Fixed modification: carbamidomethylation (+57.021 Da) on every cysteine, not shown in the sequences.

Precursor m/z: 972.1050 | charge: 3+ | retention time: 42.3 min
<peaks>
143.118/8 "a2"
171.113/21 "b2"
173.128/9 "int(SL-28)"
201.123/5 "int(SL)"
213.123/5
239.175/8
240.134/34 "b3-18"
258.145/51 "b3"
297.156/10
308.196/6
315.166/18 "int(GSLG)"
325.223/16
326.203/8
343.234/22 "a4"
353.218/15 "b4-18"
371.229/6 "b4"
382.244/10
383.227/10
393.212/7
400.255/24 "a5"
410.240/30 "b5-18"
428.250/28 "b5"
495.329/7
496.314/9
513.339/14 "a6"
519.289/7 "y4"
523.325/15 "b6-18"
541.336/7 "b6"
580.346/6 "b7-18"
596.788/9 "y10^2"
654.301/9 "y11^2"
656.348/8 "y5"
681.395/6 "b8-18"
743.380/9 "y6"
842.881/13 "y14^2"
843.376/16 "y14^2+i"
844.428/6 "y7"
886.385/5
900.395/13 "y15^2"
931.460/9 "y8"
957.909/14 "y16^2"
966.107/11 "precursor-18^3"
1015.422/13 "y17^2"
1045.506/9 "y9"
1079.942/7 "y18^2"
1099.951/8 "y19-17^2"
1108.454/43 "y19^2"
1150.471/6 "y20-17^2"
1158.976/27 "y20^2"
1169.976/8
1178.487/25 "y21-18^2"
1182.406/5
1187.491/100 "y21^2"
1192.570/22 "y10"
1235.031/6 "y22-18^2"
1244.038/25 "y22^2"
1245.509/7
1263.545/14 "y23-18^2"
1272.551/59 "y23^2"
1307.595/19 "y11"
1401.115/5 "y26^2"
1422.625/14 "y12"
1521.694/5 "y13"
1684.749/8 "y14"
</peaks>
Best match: IGSLGLGTGEDDDYVDDFNSTSHRSEK
Conf.: confident
Modifications: none
Elemental formula: C121H184N34O50
Precursor mass error: +1.1 ppm
Source protein: Centrosomal protein 43 (CEP43, O95684)
Position in protein: 324-350
Precursor neutral mass: 2913.293 Da
Residues whose order the peaks leave open: R24-K27

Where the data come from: The sample originates from Homo sapiens. The proteins had been digested by trypsin. Fragment ions were generated by HCD.